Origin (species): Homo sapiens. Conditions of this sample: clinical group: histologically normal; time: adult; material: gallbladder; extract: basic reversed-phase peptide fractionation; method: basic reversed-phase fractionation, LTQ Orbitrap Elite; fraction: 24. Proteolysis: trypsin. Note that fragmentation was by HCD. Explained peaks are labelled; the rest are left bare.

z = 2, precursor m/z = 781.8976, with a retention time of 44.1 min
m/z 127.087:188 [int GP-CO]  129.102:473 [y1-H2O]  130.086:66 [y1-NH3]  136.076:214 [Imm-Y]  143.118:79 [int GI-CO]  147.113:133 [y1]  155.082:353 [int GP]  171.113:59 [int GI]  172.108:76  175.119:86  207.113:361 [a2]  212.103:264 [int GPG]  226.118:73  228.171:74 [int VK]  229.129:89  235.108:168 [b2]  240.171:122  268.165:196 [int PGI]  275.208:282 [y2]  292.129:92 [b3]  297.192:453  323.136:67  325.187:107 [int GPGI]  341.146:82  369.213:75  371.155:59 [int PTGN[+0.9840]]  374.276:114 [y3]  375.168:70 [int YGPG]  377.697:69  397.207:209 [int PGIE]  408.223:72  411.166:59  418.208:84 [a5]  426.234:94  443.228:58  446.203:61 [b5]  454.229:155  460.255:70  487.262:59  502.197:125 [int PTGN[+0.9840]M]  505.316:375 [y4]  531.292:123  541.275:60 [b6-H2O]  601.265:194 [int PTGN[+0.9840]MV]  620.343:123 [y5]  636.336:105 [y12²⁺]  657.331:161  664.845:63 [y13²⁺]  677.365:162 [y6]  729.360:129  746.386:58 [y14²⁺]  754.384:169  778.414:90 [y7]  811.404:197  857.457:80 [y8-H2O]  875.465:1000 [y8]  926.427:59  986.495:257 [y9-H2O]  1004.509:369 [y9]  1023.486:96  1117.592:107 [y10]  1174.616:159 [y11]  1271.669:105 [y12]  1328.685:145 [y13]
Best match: AYGPGIEPTGN[+0.9840]MVKK [almost certain, 99%]
Modifications: deamidation on N11
Theoretical neutral mass: 1561.7810 Da
Mass error: -0.2 ppm
Matched intensity: 73%
Protein's organism: Homo sapiens
Order taken from the database: none